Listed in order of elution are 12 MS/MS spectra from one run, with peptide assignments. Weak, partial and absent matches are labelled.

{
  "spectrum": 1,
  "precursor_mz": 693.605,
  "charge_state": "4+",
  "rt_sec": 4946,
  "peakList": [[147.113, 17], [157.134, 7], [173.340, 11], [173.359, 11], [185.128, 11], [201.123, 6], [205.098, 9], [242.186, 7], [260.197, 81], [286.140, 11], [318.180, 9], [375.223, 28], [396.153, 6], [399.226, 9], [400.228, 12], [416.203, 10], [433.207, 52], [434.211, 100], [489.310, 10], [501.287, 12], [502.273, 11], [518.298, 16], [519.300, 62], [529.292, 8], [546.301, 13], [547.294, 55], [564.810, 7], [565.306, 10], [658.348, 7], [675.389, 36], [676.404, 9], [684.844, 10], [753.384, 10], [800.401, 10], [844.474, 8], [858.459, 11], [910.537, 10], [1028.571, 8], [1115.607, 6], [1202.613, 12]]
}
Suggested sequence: LSAAVSETVSQVPAPSNHTAAPPPGTER (confidence 50%); else KLLAQVHDMETAFDGFWEKHQLK (confidence 15%)
More than one sequence is compatible with the scan.
Annotated peaks, assuming the first:
201.123  b2
529.292  b6
658.348  b7
753.384  y7
800.401  y16++
858.459  b9

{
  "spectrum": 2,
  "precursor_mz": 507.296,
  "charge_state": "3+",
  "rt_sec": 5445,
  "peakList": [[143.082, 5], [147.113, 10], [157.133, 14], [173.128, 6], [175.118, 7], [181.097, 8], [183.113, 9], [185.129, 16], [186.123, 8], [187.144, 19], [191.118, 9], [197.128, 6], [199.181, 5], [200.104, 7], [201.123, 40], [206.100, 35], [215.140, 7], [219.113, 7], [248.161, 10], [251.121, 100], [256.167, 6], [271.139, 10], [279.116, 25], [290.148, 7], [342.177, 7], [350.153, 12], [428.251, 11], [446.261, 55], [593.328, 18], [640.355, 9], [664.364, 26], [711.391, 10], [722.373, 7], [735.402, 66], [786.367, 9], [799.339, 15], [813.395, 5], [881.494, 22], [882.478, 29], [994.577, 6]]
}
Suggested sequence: LAAAQAIGLAAAHSVR (confidence 90%)
Elemental formula: C66H114N22O19 | Residues whose order the peaks leave open: L1-A2, A4-A6, G8-L9, A11-V15
Annotated peaks:
157.133  a2
175.118  y1
185.129  b2
256.167  b3
640.355  y6
711.391  y7
881.494  y9
994.577  y10
Likely also present: MFAAFPTTK [z=2] - y1 147.113, y2 248.161, b2 279.116, b3 350.153, y4 446.261, y5 593.328, y6 664.364, y7 735.402, y8 882.478

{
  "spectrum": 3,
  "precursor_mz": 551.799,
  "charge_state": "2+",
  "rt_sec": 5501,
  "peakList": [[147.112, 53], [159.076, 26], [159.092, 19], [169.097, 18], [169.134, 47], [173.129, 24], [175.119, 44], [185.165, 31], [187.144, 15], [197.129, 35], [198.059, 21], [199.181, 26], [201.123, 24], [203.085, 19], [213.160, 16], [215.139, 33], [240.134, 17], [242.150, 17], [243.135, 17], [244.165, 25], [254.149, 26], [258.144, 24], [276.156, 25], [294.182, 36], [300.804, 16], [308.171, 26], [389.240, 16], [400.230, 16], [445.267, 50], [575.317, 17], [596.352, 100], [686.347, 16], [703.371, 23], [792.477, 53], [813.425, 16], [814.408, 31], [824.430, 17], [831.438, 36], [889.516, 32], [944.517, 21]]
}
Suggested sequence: GTLQQWLEK (confidence 99%)
Elemental formula: C50H79N13O15 | Residues whose order the peaks leave open: G1-T2
Annotated peaks:
147.112  y1
159.076  b2
159.092  imm(W)
244.165  a3
254.149  b3-H2O
258.144  y2-H2O
276.156  y2
389.240  y3
575.317  y4
686.347  y5-NH3
703.371  y5
813.425  y6-H2O
814.408  y6-NH3
831.438  y6
944.517  y7

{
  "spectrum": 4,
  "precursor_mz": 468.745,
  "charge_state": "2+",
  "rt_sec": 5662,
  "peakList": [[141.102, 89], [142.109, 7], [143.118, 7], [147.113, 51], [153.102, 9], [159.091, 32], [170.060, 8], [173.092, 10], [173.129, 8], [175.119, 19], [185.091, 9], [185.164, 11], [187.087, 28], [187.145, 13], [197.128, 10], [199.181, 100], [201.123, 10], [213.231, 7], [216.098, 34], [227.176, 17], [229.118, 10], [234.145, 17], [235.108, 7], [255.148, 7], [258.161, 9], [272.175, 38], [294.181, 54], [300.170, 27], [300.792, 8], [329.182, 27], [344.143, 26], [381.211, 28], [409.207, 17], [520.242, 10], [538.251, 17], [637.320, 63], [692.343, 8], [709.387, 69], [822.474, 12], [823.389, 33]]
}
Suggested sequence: LWVEDFK (confidence 99%)
Elemental formula: C46H65N9O12 | Residues whose order the peaks leave open: none
Annotated peaks:
147.113  y1
159.091  imm(W)
272.175  a2
294.181  y2
300.170  b2
344.143  int VED
409.207  y3
520.242  y4-H2O
538.251  y4
637.320  y5
823.389  y6

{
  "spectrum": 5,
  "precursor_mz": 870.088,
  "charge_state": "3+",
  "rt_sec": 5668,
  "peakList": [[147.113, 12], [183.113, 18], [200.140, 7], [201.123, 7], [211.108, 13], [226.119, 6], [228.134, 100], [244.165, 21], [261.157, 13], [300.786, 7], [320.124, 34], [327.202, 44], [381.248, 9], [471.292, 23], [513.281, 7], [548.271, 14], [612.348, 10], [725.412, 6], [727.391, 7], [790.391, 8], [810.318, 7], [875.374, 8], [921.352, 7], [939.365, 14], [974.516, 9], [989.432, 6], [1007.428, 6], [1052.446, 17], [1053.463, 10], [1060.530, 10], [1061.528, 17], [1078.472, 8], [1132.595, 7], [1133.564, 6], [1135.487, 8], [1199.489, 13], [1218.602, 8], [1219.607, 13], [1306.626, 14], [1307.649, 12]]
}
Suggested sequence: LNVVEQEKIDQLM(+15.99)IEM(+15.99)DGTENK (confidence 90%)
Elemental formula: C108H182N28O42S2 | Residues whose order the peaks leave open: L1-N2, V4-L12, M16-D17, G18-E20
Annotated peaks:
147.113  y1
200.140  a2
211.108  b2-NH3
228.134  b2
261.157  y2
327.202  b3
548.271  y5
810.318  y7
875.374  y8-CH4SO
921.352  y8-H2O
939.365  y8
1052.446  y9
1135.487  y10-CH4SO
1199.489  y10

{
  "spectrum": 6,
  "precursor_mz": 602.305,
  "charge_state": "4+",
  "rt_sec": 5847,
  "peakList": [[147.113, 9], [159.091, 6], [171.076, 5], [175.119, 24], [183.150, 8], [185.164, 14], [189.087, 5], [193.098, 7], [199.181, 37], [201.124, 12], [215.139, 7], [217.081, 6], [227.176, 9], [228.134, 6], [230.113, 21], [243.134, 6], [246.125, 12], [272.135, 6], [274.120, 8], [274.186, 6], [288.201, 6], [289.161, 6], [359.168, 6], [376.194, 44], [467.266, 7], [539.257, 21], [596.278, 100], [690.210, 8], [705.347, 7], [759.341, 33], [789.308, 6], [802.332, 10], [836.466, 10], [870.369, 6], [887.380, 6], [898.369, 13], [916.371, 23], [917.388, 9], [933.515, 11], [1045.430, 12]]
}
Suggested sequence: TDSPLC(+57.02)IEEIEVSPPKAHEVR (confidence 90%)
Elemental formula: C103H168N28O36S | Residues whose order the peaks leave open: T1-D2, S3-E9, I10-S13, P15-E19
Annotated peaks:
175.119  y1
189.087  a2
217.081  b2
274.186  y2
467.266  y8++
836.466  y7
933.515  y8
1045.430  b9

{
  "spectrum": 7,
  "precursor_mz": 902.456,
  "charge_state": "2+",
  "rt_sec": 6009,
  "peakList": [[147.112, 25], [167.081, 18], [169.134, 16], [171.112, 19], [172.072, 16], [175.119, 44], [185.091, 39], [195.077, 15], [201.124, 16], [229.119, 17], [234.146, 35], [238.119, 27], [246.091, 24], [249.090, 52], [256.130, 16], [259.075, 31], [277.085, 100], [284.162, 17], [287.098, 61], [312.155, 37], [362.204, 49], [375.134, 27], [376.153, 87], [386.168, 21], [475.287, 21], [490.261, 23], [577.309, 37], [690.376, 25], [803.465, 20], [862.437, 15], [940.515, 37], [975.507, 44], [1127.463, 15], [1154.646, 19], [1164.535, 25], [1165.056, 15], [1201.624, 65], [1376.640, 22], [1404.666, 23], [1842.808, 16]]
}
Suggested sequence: NMEQFTIHITVGAQSK (confidence 99%)
Elemental formula: C78H126N22O25S | Residues whose order the peaks leave open: N1-M2, Q4-F5, T6-I7, T10-V11, G12-A13
Annotated peaks:
147.112  y1
234.146  y2
246.091  b2
362.204  y3
375.134  b3
490.261  y5
690.376  y7
803.465  y8
940.515  y9
1154.646  y11

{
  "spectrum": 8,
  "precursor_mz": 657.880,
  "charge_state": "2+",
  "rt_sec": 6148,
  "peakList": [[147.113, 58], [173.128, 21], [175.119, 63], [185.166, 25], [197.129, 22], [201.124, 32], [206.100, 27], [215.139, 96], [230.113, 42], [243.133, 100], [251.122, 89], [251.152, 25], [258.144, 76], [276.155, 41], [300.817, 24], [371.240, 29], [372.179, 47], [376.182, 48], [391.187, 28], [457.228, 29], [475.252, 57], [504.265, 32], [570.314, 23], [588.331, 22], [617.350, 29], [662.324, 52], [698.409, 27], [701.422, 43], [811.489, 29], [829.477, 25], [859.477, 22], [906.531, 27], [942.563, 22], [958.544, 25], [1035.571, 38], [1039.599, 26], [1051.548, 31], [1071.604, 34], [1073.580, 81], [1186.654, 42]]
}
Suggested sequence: KLDVEIILDEK (confidence 99%)
Elemental formula: C59H103N13O20 | Residues whose order the peaks leave open: E5-I6
Annotated peaks:
147.113  y1
258.144  y2-H2O
276.155  y2
391.187  y3
457.228  int LDVE
504.265  y4
617.350  y5
698.409  b6
811.489  b7
859.477  y7
958.544  y8
1039.599  b9
1073.580  y9
1186.654  y10

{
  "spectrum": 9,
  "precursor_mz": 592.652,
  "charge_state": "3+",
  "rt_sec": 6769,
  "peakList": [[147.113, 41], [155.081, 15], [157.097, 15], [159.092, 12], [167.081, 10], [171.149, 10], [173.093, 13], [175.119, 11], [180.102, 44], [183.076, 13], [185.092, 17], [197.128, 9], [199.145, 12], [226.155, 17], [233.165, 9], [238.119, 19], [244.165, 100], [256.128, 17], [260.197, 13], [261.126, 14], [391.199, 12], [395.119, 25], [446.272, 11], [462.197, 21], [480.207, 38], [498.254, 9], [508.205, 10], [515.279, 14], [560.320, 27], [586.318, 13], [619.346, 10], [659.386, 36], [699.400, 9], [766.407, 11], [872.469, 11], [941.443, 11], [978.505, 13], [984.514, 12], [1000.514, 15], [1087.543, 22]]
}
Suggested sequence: IM(+15.99)LFIDGDRIDAPGVK (confidence 90%)
Elemental formula: C79H130N20O24S | Residues whose order the peaks leave open: I1-M2, L3-R9, D11-V15
Annotated peaks:
147.113  y1
197.128  b2-CH4SO
261.126  b2
586.318  y6
699.400  y7

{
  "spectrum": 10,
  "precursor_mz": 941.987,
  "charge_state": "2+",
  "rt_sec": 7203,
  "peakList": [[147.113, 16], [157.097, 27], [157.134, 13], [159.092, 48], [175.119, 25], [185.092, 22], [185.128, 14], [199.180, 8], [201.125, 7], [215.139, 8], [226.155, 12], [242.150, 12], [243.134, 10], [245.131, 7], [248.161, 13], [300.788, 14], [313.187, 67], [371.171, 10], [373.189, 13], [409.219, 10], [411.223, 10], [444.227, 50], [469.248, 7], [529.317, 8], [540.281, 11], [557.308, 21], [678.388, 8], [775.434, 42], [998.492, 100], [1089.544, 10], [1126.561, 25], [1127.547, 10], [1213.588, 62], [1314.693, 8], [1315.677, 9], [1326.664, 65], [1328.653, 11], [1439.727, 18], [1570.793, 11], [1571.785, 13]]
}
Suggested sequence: ALQMILSQPVTYEAYR (confidence 99%)
Elemental formula: C85H135N21O25S | Residues whose order the peaks leave open: A1-L2, P9-E13, A14-Y15
Annotated peaks:
157.134  a2
175.119  y1
185.128  b2
201.125  int LS
242.150  int LQ
245.131  int MI
313.187  b3
373.189  int LQM
409.219  y3
444.227  b4
529.317  a5
540.281  b5-NH3
557.308  b5
998.492  y8
1126.561  y9
1213.588  y10
1326.664  y11
1570.793  y13
1571.785  y13 isotope

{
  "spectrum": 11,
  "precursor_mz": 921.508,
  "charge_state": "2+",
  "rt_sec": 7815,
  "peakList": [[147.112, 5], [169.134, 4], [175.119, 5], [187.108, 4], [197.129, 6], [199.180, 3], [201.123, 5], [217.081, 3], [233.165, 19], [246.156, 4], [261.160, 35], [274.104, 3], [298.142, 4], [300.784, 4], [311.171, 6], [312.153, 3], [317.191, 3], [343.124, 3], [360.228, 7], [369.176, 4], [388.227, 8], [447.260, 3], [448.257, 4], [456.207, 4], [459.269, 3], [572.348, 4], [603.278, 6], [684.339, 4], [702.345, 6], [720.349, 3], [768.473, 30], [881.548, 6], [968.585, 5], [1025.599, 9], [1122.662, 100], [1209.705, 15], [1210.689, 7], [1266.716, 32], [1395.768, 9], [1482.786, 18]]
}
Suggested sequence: LFVSEGSPGSLPVLAAAAR (confidence 99%)
Elemental formula: C83H136N22O25 | Residues whose order the peaks leave open: L1-F2, P12-V13
Annotated peaks:
169.134  int PV-CO
175.119  y1
187.108  int VS
197.129  int PV
201.123  int SL
217.081  int SE
233.165  a2
246.156  y2
261.160  b2
274.104  int SEG
317.191  y3
360.228  b3
388.227  y4
447.260  b4
459.269  y5
572.348  y6
702.345  b7-H2O
720.349  b7
768.473  y8
881.548  y9
968.585  y10
1025.599  y11
1122.662  y12
1209.705  y13
1266.716  y14
1395.768  y15
1482.786  y16

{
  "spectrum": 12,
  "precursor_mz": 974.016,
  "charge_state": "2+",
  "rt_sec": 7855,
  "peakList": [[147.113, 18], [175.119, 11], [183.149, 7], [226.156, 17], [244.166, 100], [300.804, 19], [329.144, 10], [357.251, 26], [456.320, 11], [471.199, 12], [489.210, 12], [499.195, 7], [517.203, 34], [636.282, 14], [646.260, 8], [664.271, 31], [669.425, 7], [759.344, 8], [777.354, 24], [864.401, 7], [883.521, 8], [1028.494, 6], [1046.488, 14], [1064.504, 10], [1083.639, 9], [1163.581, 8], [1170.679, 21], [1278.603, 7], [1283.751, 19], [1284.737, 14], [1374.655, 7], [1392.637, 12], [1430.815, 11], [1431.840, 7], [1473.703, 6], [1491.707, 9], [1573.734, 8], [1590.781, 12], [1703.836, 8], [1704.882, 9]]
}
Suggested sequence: ESYHFLSTVVDNVVLPK (confidence 99%)
Elemental formula: C90H139N21O27 | Residues whose order the peaks leave open: E1-H4, T8-V9
Annotated peaks:
147.113  y1
226.156  y2-H2O
244.166  y2
329.144  int VDN
357.251  y3
456.320  y4
489.210  a4
499.195  b4-H2O
517.203  b4
646.260  b5-H2O
664.271  b5
669.425  y6
759.344  b6-H2O
777.354  b6
864.401  b7
883.521  y8
1046.488  b9-H2O
1064.504  b9
1083.639  y10
1163.581  b10
1170.679  y11
1278.603  b11
1283.751  y12
1374.655  b12-H2O
1392.637  b12
1430.815  y13
1473.703  b13-H2O
1491.707  b13
1573.734  b14-NH3
1590.781  b14
1703.836  b15

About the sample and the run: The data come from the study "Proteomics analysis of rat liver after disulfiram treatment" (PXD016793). The sample was prepared from Rattus norvegicus. Liver homogenized in sodium deoxycholate buffer, reduced/alkylated (TCEP, chloroacetamide), trypsin digested, SDB-RPS StageTip cleanup; nanoLC C18 120 min gradient, Q Exactive HF-X DDA top20 HCD positive mode; MaxQuant LFQ. Conditions of this sample: strain: Sprague-Dawley; material: liver; treatment: disulfiram; dose: 100 mg/kg body weight; medium: standard diet; time: 12 weeks. The digestion used trypsin. Frag. method: HCD.